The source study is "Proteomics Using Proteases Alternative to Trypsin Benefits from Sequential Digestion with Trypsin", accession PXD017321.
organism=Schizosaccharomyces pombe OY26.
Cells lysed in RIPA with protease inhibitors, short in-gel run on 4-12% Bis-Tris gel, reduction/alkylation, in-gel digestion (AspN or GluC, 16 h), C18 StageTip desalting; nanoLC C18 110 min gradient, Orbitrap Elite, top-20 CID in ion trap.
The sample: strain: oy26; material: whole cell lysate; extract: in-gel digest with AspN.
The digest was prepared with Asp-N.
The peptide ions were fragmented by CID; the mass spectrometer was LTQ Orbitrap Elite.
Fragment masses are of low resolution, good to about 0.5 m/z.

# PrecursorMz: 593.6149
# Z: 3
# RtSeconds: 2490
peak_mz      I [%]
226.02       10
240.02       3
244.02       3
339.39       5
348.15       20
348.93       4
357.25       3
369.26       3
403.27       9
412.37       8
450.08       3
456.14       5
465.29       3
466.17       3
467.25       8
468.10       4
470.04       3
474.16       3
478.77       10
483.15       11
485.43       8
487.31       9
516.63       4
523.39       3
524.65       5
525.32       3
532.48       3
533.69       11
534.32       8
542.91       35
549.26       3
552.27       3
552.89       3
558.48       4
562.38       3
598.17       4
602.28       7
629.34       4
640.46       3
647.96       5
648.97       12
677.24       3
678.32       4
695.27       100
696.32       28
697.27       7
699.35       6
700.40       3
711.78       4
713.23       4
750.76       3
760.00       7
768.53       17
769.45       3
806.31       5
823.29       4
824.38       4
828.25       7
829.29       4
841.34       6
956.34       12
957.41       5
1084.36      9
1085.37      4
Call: DKPAASEEQQPLQNHS (almost certain, 99%)
Modifications: none
Calculated mass: 1777.8231 Da
Precursor mass error: -0.1 ppm
Cleavages seen: 7 of 15
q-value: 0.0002
Stretches of unproven order: D1-K2, P3-A5, S6-E7, L12-S16
Peak identities:
  695.27 y6
  542.91 b10++
  696.32 y6 iso1
  348.15 y6++
  768.53 y14++
  956.34 b9
  648.97 y11++
  483.15 b5
  533.69 b10-H2O++
  478.77 b9++
  226.02 b2-H2O
  1084.36 b10
  467.25 y8-H2O++ or y4-H2O
  828.25 b8
  699.35 b7
  806.31 y7-NH3
  957.41 b9 iso1
  1085.37 b10 iso1
  598.17 y5
  829.29 b8 iso1
  823.29 y7
  700.40 b7 iso1
  244.02 b2
  466.17 b5-NH3
  677.24 y6-H2O